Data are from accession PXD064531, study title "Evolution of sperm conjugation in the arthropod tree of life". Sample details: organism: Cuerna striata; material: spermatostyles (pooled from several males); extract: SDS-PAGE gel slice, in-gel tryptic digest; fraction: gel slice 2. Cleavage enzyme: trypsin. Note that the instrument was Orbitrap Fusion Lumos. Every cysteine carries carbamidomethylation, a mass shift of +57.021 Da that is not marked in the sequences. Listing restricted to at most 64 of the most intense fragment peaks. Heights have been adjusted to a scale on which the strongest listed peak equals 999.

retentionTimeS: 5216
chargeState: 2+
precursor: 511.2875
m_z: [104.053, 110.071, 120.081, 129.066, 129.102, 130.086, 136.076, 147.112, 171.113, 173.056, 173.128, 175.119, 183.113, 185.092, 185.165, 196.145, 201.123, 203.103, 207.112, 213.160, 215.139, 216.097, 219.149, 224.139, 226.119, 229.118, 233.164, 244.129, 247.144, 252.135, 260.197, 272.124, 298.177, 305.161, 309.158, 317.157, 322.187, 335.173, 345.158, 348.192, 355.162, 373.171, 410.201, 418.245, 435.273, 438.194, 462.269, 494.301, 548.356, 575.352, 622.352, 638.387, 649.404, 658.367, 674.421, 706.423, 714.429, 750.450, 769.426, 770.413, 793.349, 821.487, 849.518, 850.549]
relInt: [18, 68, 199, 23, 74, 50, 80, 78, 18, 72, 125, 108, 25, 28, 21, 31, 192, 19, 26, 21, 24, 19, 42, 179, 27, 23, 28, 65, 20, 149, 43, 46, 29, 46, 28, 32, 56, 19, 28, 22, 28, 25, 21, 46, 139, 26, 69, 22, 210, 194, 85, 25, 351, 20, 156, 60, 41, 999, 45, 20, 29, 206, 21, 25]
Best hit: DGVTTILFR (99%)
Modifications: none
Precursor error: +0.1 ppm
Explained intensity: 56%
Bonds covered: 7 of 8
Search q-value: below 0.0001
Observed mass: 1020.560 Da
Residues the ladder does not order: D1-G2
Peak identities: 175.119: y1 | 322.187: y2 | 435.273: y3 | 548.356: y4 | 649.404: y5 | 750.450: y6 | 849.518: y7 | 173.056: b2 | 272.124: b3 | 373.171: b4 | 305.161: y2-NH3 | 418.245: y3-NH3 | 355.162: b4-H2O | 244.129: a3 | 173.128: int VT-CO | 183.113: int VT-H2O | 185.092: int TT-H2O | 201.123: int VT | 203.103: int TT | 215.139: int TI | 120.081: immonium F